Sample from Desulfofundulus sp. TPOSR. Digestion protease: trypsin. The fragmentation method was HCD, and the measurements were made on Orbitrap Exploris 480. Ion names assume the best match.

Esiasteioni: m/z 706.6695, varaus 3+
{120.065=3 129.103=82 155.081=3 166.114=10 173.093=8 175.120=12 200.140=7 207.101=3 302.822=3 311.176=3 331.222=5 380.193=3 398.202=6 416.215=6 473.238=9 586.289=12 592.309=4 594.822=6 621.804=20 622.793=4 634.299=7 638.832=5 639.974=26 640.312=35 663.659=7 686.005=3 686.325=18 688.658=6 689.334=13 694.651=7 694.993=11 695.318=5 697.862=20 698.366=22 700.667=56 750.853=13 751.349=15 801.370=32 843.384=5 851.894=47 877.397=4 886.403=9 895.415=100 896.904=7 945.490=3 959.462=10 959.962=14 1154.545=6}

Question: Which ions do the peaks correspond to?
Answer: 175.12 = y(1) +R; 331.22 = y(2) +R; 166.11 = y(2)++; 380.19 = y(6)++; 473.24 = y(7)++ +W; 586.29 = y(9)++ +PE; 621.80 = y(10)++ +A; 686.33 = y(11)++ +E; 750.85 = y(12)++ +E; 801.37 = y(13)++ +T; 851.89 = y(14)++ +T; 895.42 = y(15)++ +S; 959.46 = y(16)++ +K; 639.97 = y(16)+++; 663.66 = y(17)+++ +A; 416.22 = b(4); 1154.55 = y(9)-NH3; 843.38 = y(14)-NH3++; 886.40 = y(15)-H2O++; 311.18 = b(3)-H2O; 398.20 = b(4)-H2O; 173.09 = a(2); 700.67 = precursor-H2O+++; 200.14 = internal AK; 640.31 = y(16)+++ isotope; 751.35 = y(12)++ isotope; 959.96 = y(16)++ isotope

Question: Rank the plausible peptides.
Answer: EAKSTTEEAPEWGNQERR
Est. probability: 0.99
Also possible: none